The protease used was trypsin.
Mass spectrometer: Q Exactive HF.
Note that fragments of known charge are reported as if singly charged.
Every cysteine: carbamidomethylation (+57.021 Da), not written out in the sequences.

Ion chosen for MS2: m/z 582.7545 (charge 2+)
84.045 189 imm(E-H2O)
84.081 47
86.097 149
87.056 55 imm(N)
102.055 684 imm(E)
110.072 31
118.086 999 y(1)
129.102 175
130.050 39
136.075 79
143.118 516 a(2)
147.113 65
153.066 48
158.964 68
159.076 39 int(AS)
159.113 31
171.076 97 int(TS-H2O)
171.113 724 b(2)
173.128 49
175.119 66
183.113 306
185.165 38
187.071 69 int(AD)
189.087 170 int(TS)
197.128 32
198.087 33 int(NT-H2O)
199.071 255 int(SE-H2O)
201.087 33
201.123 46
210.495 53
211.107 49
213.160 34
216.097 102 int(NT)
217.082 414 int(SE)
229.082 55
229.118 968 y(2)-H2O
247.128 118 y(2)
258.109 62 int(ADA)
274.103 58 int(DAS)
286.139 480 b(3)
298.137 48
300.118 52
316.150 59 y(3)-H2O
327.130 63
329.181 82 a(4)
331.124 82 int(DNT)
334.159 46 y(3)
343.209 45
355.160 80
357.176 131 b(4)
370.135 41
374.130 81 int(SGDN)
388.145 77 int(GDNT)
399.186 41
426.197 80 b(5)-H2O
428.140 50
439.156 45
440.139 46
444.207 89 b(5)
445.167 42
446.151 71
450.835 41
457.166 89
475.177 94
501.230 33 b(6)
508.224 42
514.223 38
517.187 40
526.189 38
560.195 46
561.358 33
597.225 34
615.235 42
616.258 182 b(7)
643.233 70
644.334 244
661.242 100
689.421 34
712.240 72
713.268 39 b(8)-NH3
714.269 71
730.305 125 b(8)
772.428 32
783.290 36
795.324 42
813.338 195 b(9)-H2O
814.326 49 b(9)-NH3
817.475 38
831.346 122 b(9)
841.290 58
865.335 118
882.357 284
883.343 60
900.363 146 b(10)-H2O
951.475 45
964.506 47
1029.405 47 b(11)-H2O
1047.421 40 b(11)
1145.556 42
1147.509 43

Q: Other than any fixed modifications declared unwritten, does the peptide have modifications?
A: None to report.

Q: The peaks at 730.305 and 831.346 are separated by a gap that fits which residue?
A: Observed difference: 101.041. Matching residue: threonine (T). Residue mass: 101.048.

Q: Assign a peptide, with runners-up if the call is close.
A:
#1 VADASGDNTSEV, probability 0.99

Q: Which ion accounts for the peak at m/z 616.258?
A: m/z 616.258 is b(7): the first 7 residues (VADASGD), charge 1+.